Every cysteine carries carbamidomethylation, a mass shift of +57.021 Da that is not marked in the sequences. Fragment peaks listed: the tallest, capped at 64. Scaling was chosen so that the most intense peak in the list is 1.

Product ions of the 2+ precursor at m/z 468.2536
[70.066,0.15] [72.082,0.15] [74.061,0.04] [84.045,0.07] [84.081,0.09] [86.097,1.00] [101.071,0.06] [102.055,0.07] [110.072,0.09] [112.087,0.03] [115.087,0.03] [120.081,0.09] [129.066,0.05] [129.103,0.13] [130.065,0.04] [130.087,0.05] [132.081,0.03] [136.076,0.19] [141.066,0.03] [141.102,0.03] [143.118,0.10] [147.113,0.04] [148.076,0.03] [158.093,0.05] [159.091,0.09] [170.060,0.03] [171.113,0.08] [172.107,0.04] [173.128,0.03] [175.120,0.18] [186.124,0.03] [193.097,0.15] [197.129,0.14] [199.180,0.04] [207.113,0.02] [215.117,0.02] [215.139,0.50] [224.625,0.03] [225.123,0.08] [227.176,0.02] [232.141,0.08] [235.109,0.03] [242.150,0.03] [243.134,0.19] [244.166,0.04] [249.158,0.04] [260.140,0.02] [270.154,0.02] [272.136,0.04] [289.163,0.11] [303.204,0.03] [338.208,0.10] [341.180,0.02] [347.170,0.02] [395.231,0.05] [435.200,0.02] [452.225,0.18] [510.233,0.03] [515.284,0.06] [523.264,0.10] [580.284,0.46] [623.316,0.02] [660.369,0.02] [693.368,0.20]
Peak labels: imm L/I = 86.097, a2 = 215.139, y6 = 580.284, y7 = 693.368, b2 = 243.134, imm Y = 136.076, y1 = 175.120, y4 = 452.225, y3 = 289.163, b3-H2O = 338.208, int. LG-CO = 143.118, y5 = 523.264, int. LG = 171.113, b2-H2O = 225.123, y2 = 232.141, imm E-H2O = 84.045, a1 = 102.055, int. GA-CO = 101.071, int. GA = 129.066, y1-NH3 = 158.093, b4-H2O = 395.231, y3-NH3 = 272.136, int. LL-CO = 199.180, imm R-NH3 = 112.087, int. AY = 235.109, int. LGA = 242.150, y4-NH3 = 435.200, int. LL = 227.176, y2-NH3 = 215.117, int. AY-CO = 207.113
Ranking: {"ELLGAYGGR": "firm, 99%"}
Modifications: none
Molecular formula: C41H66N12O13
Theoretical neutral mass: 934.4872 Da
Matched intensity: 69%
Protein match: Metallophosphoesterase (OGH68_18380, A0ABY6ILC0)
Protein's organism: Streptomyces peucetius
Measured neutral mass: 934.493 Da
Order not fixed by the main ion series: E1-L2

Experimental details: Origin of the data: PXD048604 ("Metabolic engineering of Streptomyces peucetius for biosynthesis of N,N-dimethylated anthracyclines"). The sample material stems from Streptomyces peucetius subsp. caesius. Proteolysis was carried out with trypsin. These are HCD spectra acquired on Q Exactive HF.